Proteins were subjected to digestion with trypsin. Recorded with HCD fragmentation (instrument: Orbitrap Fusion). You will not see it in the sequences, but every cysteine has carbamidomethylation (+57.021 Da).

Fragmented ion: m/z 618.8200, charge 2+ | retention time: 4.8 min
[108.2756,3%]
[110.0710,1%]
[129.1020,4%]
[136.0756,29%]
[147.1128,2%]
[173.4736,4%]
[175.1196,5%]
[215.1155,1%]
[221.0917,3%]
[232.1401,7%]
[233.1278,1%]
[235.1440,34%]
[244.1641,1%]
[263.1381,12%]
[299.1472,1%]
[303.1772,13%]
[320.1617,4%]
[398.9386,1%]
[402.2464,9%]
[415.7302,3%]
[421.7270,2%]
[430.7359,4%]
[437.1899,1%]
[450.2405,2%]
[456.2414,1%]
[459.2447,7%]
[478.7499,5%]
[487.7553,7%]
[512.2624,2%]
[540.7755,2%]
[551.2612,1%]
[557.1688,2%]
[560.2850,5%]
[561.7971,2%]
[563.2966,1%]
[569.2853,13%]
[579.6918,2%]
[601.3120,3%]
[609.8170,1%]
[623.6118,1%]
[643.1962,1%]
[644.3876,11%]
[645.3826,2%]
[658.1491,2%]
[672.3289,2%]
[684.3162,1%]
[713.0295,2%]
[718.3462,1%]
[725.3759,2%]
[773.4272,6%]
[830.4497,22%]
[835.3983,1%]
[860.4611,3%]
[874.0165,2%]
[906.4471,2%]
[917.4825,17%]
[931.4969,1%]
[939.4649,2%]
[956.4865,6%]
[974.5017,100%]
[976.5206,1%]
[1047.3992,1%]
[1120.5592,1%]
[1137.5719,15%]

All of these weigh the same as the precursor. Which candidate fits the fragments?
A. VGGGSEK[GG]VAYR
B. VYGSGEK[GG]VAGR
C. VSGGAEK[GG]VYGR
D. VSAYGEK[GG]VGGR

The answer is B.

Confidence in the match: secure, 99%
Peaks accounted for:
136.0756: imm. Y
175.1196: y(1)
215.1155: y(2)-NH3
221.0917: internal YG
232.1401: y(2)
235.1440: a(2)
263.1381: b(2)
303.1772: y(3)
320.1617: b(3)
402.2464: y(4)
415.7302: y(7)²⁺
450.2405: y(8)-H2O²⁺
459.2447: y(8)²⁺
478.7499: y(9)-H2O²⁺
487.7553: y(9)²⁺
560.2850: y(10)-H2O²⁺
569.2853: y(10)²⁺
609.8170: precursor-H2O²⁺
644.3876: y(5)
773.4272: y(6)
830.4497: y(7)
835.3983: b(7)
917.4825: y(8)
956.4865: y(9)-H2O
974.5017: y(9)
1137.5719: y(10)